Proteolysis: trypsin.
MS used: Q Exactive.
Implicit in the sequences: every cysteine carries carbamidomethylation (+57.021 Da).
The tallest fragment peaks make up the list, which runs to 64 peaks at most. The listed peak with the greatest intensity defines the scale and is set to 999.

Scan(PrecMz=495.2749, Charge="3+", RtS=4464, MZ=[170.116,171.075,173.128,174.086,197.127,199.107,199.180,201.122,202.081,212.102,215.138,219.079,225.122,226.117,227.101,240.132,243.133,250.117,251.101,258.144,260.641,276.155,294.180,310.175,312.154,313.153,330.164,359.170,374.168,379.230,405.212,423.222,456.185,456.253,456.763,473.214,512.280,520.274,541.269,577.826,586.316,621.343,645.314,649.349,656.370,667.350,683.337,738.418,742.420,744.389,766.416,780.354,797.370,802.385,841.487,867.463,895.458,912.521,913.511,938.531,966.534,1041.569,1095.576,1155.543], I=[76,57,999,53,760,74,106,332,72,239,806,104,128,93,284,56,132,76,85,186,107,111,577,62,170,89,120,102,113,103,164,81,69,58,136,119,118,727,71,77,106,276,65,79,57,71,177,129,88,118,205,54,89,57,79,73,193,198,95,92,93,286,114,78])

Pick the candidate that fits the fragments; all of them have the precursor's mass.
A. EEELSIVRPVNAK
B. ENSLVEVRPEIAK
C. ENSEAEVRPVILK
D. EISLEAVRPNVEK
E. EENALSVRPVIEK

Option D.

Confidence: very high, 99%
Explained peaks: 215.138 (a2); 1041.569 (y9); 621.343 (y11^2+); 912.521 (y8); 258.144 (y2-H2O); 312.154 (b3-H2O); 456.763 (y8^2+); 243.133 (b2); 225.122 (b2-H2O); 330.164 (b3); 512.280 (y9-H2O^2+); 276.155 (y2); 586.316 (y5); 742.420 (y6); 841.487 (y7); 577.826 (y10^2+); 456.253 (int. EAVR)